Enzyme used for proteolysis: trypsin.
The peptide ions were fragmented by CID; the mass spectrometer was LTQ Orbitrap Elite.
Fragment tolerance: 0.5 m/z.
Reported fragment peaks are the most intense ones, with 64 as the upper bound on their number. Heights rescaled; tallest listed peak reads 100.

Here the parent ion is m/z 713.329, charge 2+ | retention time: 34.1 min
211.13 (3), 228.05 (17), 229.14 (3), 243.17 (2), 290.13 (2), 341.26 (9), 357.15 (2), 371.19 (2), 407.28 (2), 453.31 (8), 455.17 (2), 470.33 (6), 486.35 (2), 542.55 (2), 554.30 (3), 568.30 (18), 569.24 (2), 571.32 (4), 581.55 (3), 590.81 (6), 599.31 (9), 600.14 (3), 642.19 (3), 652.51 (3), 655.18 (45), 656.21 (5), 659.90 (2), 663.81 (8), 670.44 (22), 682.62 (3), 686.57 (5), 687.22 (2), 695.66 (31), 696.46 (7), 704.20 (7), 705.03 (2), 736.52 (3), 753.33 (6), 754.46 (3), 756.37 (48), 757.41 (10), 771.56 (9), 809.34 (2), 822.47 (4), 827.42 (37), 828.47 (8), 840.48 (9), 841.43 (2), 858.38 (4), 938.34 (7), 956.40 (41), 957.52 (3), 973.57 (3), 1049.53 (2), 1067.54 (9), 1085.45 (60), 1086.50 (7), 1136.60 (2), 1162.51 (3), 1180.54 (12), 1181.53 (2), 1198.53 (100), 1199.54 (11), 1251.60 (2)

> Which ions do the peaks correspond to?
y2 290.13; y4 568.30; y5 655.18; y6 756.37; y7 827.42; y8 956.40; y9 1085.45; y10 1198.53; y11²⁺ 663.81; b2 228.05; b3 341.26; b4 470.33; b5 599.31; b6 670.44; b7 771.56; b8 858.38; b9 973.57; b10 1136.60; b11 1251.60; y7-H2O 809.34; y8-H2O 938.34; y9-H2O 1067.54; y10-H2O 1180.54; b2-NH3 211.13; b6-H2O 652.51; b7-H2O 753.33; b8-H2O 840.48; a5 571.32; b4-NH3 or y3 453.31; y4 iso1 569.24; b5 iso1 600.14; y5 iso1 656.21; y6 iso1 757.41; y7 iso1 828.47; y8 iso1 957.52; y9 iso1 1086.50; y10 iso1 1199.54

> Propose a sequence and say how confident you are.
VQIEEATSDYDR - 99%